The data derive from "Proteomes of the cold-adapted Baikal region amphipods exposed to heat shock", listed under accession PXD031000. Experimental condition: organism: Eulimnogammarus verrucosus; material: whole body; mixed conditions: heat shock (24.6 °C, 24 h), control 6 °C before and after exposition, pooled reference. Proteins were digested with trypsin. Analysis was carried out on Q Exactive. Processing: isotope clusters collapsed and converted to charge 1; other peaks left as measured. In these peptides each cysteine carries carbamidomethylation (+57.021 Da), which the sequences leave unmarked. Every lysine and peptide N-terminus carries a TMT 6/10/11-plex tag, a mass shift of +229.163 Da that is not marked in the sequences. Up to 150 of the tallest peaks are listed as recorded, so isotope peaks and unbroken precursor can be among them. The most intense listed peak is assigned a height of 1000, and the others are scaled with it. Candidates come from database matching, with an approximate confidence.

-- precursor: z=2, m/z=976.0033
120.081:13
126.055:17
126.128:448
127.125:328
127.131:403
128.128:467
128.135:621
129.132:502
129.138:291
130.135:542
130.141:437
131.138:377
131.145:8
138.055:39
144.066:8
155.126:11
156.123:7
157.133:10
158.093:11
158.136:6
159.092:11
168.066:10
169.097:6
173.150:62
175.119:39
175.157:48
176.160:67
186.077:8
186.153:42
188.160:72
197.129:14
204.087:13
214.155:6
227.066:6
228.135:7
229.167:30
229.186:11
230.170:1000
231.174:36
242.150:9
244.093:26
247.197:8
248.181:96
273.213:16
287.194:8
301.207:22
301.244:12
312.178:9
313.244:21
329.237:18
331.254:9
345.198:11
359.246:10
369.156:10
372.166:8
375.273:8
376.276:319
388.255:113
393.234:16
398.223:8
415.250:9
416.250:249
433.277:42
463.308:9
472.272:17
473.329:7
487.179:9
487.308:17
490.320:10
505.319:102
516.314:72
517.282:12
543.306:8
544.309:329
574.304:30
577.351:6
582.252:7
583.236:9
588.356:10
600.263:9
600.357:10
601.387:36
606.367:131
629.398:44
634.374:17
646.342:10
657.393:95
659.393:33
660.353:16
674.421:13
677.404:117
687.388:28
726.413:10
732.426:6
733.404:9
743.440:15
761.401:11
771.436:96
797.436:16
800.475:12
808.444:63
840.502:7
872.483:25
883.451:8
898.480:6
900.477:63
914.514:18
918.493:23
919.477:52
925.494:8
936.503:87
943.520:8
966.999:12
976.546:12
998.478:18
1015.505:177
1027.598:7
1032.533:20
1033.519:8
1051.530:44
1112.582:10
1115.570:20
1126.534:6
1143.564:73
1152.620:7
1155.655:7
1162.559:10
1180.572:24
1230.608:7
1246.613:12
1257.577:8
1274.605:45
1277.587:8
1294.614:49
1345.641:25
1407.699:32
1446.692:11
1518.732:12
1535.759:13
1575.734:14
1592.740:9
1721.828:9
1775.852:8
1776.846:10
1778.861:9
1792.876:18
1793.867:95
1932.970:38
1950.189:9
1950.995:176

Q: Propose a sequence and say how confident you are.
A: WQLNEDQMATEK, probability 0.99

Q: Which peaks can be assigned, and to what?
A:
126.128 → tag reporter
127.125 → tag reporter
127.131 → tag reporter
128.128 → tag reporter
128.135 → tag reporter
129.132 → tag reporter
129.138 → tag reporter
130.135 → tag reporter
130.141 → tag reporter
131.138 → tag reporter
131.145 → tag reporter
159.092 → imm. W
214.155 → internal QL-CO
228.135 → internal LN
230.170 → whole tag
231.174 → whole tag 13C
242.150 → internal QL
244.093 → internal NE
359.246 → y1-NH3
376.276 → y1
388.255 → a1
416.250 → b1
487.179 → internal NEDQ
487.308 → y2-H2O
505.319 → y2
516.314 → a2
544.309 → b2
588.356 → y3-H2O
606.367 → y3
629.398 → a3
657.393 → b3
659.393 → y4-H2O
677.404 → y4
743.440 → a4
771.436 → b4
808.444 → y5
872.483 → a5
883.451 → b5-NH3
900.477 → b5
918.493 → y6-H2O
919.477 → y6-NH3
936.503 → y6
966.999 → p-H2O++
998.478 → b6-NH3
1015.505 → b6
1033.519 → y7-H2O
1051.530 → y7
1115.570 → a7
1126.534 → b7-NH3
1143.564 → b7
1162.559 → y8-H2O
1180.572 → y8
1246.613 → a8
1257.577 → b8-NH3
1274.605 → b8
1277.587 → y9-NH3
1294.614 → y9
1345.641 → b9
1407.699 → y10
1446.692 → b10
1518.732 → y11-NH3
1535.759 → y11
1575.734 → b11
1950.995 → p

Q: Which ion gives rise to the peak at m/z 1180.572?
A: You are looking at y8 at m/z 1180.572, which corresponds to the last 8 residues (EDQMATEK), charge 1+.

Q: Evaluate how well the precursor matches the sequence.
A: Calculated m/z: 976.0034; error: -0.1 ppm.